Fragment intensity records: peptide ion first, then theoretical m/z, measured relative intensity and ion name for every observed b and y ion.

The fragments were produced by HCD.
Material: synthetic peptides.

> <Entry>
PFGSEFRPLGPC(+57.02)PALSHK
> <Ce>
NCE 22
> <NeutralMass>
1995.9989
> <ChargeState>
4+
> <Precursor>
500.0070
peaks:
147.113,17 [y1]
242.648,14 [y4 2+]
245.128,48 [b2]
284.172,16 [y2]
302.150,9 [b3]
326.692,404 [y6 2+]
371.204,69 [y3]
411.201,72 [b7 2+]
455.234,52 [y8 2+]
459.727,10 [b8 2+]
484.288,170 [y4]
493.934,122 [y13 3+]
516.269,97 [b9 2+]
518.225,27 [b5]
544.780,999 [b10 2+]
555.325,80 [y5]
565.959,12 [y15 3+]
584.966,162 [y16 3+]
588.813,22 [y11 2+]
593.306,150 [b11 2+]
633.989,99 [y17 3+]
652.378,879 [y6]
673.322,287 [b12 2+]
740.398,10 [y13 2+]
757.366,26 [b14 2+]
812.408,19 [y7]

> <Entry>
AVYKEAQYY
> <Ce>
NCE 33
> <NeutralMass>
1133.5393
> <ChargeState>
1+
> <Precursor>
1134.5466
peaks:
171.113,137 [b2]
182.081,62 [y1]
334.176,243 [b3]
345.145,68 [y2]
462.271,247 [b4]
591.314,999 [b5]
662.351,743 [b6]
790.409,355 [b7]
801.378,320 [y6]
953.473,203 [b8]
964.441,195 [y7]

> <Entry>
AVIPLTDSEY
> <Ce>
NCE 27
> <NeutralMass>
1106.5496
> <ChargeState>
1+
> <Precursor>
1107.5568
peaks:
171.113,21 [b2]
284.197,47 [b3]
311.124,6 [y2]
381.250,56 [b4]
398.156,11 [y3]
494.334,17 [b5]
513.183,6 [y4]
595.381,35 [b6]
614.230,58 [y5]
710.408,16 [b7]
727.314,10 [y6]
797.440,31 [b8]
824.367,999 [y7]
926.483,36 [b9]
937.451,124 [y8]

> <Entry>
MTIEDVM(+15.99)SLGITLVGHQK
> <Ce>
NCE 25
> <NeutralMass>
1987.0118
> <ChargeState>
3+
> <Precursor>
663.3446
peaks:
147.113,20 [y1]
233.095,373 [b2]
275.171,17 [y2]
346.180,24 [b3]
391.730,22 [y7 2+]
412.230,23 [y3]
469.252,113 [y4]
475.222,34 [b4]
476.782,20 [y9 2+]
568.320,86 [y5]
576.840,24 [y11 2+]
650.358,122 [y12 2+]
681.404,73 [y6]
699.892,154 [y13 2+]
757.406,421 [y14 2+]
782.452,161 [y7]
821.927,844 [y15 2+]
878.469,999 [y16 2+]
921.460,32 [b17 2+]
928.993,509 [y17 2+]
952.557,229 [y9]
1093.490,26 [b10]
1152.674,56 [y11]

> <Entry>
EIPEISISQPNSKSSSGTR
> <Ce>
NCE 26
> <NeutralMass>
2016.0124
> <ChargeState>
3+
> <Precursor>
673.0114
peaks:
175.119,4 [y1]
243.134,121 [b2]
340.187,111 [b3]
420.220,5 [y4]
469.229,19 [b4]
507.252,8 [y5]
510.757,139 [y10 2+]
574.786,19 [y11 2+]
582.313,17 [b5]
594.284,43 [y6]
618.302,222 [y12 2+]
674.844,144 [y13 2+]
718.360,668 [y14 2+]
722.379,6 [y7]
774.902,471 [y15 2+]
809.411,9 [y8]
839.424,151 [y16 2+]
887.950,999 [y17 2+]
1020.507,100 [y10]
1235.597,9 [y12]